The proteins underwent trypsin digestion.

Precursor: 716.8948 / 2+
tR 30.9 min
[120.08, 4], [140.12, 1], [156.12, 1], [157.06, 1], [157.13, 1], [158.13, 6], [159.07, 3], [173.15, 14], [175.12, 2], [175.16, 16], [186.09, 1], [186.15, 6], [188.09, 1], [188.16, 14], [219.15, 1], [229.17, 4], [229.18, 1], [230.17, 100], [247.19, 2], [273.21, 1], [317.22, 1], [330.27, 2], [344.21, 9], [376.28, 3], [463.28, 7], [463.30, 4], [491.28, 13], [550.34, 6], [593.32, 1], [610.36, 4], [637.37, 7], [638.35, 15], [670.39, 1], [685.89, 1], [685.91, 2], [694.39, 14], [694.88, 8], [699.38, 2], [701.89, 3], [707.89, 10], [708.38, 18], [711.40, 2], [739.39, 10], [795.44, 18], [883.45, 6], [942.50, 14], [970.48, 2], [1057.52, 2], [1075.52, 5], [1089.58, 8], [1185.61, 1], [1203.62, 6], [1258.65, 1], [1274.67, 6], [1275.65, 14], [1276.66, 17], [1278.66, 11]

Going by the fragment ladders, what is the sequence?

Taking the precursor at m/z 716.8948 with its charge of 2+, we get a neutral mass of 1431.775 Da.

Reading the y ions from the C-terminus, with water plus a proton (19.018) as the start:
y1 376.28: +357.26 = K(+229.16)
y2 463.30: +87.02 = S
y3 550.34: +87.04 = S
y4 637.37: +87.03 = S
y5 694.39: +57.02 = G
y6 795.44: +101.05 = T
y7 942.50: +147.06 = F
y8 1089.58: +147.08 = F
From the last y ion up to MH+: 343.20 = N with the terminal +229.16

b series read N-terminus first; origin at a proton (1.007):
b1 344.21: +343.20 = N with the terminal +229.16
b2 491.28: +147.07 = F
b3 638.35: +147.07 = F
b4 739.39: +101.04 = T
b6 883.45: +144.06 = possibly G + S
b7 970.48: +87.03 = S
b8 1057.52: +87.04 = S
MH+ minus water minus the last b ion: 357.25 = K(+229.16)

The peptide assignment is [TMT6plex]-NFFTGSSSK[TMT6plex], for which the calculated mass is 1431.776 Da.

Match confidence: 99%
What each peak is: imm F = 120.08; whole tag = 230.17; b1 = 344.21; y1 = 376.28; a2 = 463.28; y2 = 463.30; b2 = 491.28; y3 = 550.34; a3 = 610.36; y4 = 637.37; b3 = 638.35; y5 = 694.39; prec-H2O 2+ = 707.89; prec-NH3 2+ = 708.38; a4 = 711.40; b4 = 739.39; y6 = 795.44; b6 = 883.45; y7 = 942.50; b7 = 970.48; b8 = 1057.52; y8 = 1089.58